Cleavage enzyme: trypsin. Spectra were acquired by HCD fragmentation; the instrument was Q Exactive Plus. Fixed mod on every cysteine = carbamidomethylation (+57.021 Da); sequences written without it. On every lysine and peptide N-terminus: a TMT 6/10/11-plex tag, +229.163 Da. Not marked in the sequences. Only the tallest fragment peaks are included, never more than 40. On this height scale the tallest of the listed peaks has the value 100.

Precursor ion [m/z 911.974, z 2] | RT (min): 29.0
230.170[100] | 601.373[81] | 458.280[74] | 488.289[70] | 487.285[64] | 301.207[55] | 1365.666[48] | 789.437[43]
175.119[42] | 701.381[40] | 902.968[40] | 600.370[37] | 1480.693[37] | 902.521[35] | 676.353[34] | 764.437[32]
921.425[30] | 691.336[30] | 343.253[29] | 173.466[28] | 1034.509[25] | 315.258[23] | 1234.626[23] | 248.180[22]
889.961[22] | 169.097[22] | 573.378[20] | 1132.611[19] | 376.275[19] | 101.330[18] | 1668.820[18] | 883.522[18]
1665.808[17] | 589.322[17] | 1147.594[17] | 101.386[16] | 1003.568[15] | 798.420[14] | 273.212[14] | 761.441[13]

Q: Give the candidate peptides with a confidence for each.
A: IDMSLLTEGTSAAER
ID confidence: confident
Alternative assignments: n/a

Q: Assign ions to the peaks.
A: 175.119 y1; 230.170 intact tag; 315.258 a1; 343.253 b1; 458.280 b2; 589.322 b3; 676.353 b4; 691.336 y7; 761.441 a5; 789.437 b5; 902.521 b6; 902.968 precursor-18^2+; 921.425 y9; 1003.568 b7; 1034.509 y10; 1132.611 b8; 1147.594 y11; 1234.626 y12; 1365.666 y13; 1480.693 y14